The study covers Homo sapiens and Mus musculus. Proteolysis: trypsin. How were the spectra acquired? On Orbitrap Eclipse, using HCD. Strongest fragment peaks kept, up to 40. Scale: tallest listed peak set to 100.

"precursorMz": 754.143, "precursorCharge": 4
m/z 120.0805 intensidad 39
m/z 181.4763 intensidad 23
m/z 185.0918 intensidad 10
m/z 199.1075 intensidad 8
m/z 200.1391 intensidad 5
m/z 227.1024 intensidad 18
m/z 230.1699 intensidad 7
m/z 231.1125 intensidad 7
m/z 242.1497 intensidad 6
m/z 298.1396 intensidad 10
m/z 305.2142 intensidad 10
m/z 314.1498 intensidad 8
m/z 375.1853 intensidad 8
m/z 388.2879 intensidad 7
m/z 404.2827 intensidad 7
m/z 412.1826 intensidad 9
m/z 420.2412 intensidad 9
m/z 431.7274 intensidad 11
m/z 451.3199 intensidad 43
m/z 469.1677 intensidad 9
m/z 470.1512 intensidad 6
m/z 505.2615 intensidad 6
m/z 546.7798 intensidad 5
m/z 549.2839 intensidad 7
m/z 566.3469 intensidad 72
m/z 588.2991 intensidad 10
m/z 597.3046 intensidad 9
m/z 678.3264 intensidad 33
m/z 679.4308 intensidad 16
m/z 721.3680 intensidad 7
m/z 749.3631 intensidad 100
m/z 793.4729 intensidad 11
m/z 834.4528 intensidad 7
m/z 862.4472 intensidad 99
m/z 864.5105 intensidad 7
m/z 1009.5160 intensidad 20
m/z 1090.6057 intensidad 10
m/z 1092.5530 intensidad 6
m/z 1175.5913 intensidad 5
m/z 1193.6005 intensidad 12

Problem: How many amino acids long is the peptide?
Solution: A total of 21 residues.

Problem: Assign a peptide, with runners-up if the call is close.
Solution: (+304.21)-DEEALFTTLIQENDPEANIDK(+304.21) (99%)

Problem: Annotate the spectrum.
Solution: 749.36 (b4) | 862.45 (b5) | 566.35 (y2) | 451.32 (y1) | 120.08 (Imm-F) | 678.33 (b3) | 1009.52 (b6) | 227.10 (internal-PE) | 679.43 (y3) | 1193.60 (b8-H2O) | 793.47 (y4) | 298.14 (internal-PEA) | 1090.61 (y7) | 305.21 (tag ion) | 412.18 (internal-PEAN) | 420.24 (b1) | 199.11 (internal-PE-CO) | 721.37 (a4) | 834.45 (a5) | 864.51 (y5) | 549.28 (b2) | 242.15 (internal-IQ) | 1092.55 (b7-H2O)

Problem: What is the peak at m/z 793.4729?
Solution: m/z 793.4729, ion y4, the last 4 residues (NIDK), charge 1+.

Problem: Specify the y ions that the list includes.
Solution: y1, y2, y3, y4, y5 and y7.

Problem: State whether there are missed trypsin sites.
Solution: None were missed.

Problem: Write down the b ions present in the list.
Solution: b1, b2, b3, b4, b5 and b6.